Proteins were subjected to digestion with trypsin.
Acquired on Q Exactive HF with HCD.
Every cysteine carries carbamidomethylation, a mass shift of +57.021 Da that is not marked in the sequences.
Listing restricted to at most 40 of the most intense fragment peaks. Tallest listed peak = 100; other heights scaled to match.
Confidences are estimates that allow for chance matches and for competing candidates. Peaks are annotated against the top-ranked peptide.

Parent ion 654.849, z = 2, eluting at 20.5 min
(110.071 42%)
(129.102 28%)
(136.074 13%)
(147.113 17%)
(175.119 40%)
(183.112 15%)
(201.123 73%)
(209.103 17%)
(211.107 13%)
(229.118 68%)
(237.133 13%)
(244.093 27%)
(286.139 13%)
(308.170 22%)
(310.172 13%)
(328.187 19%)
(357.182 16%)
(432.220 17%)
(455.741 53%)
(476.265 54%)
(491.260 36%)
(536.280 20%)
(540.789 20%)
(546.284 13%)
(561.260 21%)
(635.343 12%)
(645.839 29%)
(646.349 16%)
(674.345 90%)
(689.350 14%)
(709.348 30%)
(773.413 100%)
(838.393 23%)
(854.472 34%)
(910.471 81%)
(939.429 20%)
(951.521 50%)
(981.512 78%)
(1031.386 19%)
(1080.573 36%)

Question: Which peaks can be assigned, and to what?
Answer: 175.119 = y1 | 432.220 = y3 | 561.260 = y4 | 674.345 = y5 | 773.413 = y6 | 910.471 = y7 | 455.741 = y7 2+ | 981.512 = y8 | 491.260 = y8 2+ | 1080.573 = y9 | 540.789 = y9 2+ | 229.118 = b2 | 328.187 = b3 | 536.280 = b5 | 635.343 = b6 | 211.107 = b2-H2O | 310.172 = b3-H2O | 201.123 = a2 | 645.839 = p-H2O 2+ | 209.103 = internal-AH | 237.133 = internal-HV | 308.170 = internal-VAH | 110.071 = Imm-H

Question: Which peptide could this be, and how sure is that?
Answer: EVVAHVLEQER [firm]

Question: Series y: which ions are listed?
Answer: y1, y3, y4, y5, y6, y7, y8 and y9.

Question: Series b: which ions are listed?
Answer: b2, b3, b5 and b6.

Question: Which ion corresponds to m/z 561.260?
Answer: m/z 561.260 represents y4, namely the last 4 residues (EQER), charge 1+.